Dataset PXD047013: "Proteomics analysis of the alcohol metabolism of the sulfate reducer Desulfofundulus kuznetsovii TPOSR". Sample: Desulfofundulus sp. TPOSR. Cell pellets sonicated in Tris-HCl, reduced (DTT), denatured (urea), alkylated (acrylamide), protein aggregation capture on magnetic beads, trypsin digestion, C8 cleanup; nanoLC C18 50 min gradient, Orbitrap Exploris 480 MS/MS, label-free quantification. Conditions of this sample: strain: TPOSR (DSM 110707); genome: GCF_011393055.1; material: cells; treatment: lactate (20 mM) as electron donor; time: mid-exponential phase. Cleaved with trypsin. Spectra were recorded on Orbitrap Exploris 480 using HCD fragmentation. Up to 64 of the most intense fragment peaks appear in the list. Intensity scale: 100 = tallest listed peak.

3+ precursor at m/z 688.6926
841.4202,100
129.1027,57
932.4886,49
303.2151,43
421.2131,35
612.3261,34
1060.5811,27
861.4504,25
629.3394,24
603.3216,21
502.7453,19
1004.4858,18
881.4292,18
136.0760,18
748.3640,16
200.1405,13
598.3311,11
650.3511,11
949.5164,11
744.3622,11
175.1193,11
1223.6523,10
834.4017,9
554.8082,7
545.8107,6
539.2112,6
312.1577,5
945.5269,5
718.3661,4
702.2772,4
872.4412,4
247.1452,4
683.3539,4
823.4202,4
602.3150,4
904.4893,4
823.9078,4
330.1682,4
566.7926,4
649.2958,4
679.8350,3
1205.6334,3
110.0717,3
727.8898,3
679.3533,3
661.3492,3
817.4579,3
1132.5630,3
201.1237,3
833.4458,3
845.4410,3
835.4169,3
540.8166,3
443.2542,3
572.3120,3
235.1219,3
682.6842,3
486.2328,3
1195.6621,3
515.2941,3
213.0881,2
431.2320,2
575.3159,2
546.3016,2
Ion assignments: 136.0760 = imm. Y | 175.1193 = y1 | 200.1405 = internal AK | 213.0881 = internal PD | 303.2151 = y2 | 421.2131 = y8(2+) | 431.2320 = b7(2+) | 486.2328 = b4 | 502.7453 = y9(2+) | 515.2941 = y4 | 539.2112 = internal PDGGPD | 566.7926 = y10(2+) | 572.3120 = y5 | 602.3150 = y11(2+) | 603.3216 = b10-H2O(2+) | 612.3261 = b10(2+) | 629.3394 = y6 | 649.2958 = b5 | 650.3511 = y17(3+) | 682.6842 = precursor-H2O(3+) | 718.3661 = b12(2+) | 744.3622 = y7 | 748.3640 = b6 | 823.9078 = b15(2+) | 841.4202 = y8 | 861.4504 = b7 | 881.4292 = b16(2+) | 904.4893 = a8 | 932.4886 = b8 | 1004.4858 = y9 | 1060.5811 = b9 | 1205.6334 = b10-H2O | 1223.6523 = b10
First choice: DVRDYVLAKYPDGGPDKR [almost certain, 99%]
Molecular formula: C91H142N26O29
Intensity explained: 75%
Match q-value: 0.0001
Order not fixed by the main ion series: V2-D4